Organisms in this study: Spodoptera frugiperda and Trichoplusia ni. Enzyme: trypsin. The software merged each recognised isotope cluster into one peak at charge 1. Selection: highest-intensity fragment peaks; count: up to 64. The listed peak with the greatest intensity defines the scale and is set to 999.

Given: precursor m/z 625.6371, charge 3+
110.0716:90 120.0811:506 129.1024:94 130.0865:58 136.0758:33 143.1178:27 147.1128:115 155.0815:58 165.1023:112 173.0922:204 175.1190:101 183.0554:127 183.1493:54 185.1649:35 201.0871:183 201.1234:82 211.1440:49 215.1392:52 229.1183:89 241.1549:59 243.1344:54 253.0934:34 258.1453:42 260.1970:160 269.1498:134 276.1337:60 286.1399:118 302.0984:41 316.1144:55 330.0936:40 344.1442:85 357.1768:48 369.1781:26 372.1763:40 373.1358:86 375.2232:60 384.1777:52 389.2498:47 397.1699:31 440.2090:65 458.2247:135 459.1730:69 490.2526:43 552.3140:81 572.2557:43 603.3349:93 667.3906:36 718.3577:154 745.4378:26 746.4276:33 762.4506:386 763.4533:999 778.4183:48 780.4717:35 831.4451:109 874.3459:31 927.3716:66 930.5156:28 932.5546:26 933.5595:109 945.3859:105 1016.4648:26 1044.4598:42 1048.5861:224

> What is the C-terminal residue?
K = lysine.

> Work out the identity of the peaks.
147.1128 [y1], 260.1970 [y2], 375.2232 [y3], 490.2526 [y4], 603.3349 [y5], 718.3577 [y6], 831.4451 [y7], 930.5156 [y8], 276.1337 [b2], 874.3459 [b7], 945.3859 [b8], 1044.4598 [b9], 129.1024 [y1-H2O], 130.0865 [y1-NH3], 927.3716 [b8-H2O], 1016.4648 [a9], 258.1453 [int(SAV)], 344.1442 [int(DLD)], 459.1730 [int(DLDD)], 110.0716 [immonium H], 120.0811 [immonium F]

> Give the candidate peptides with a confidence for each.
FQQMHDSAVIDLDDLK (very high, 99%)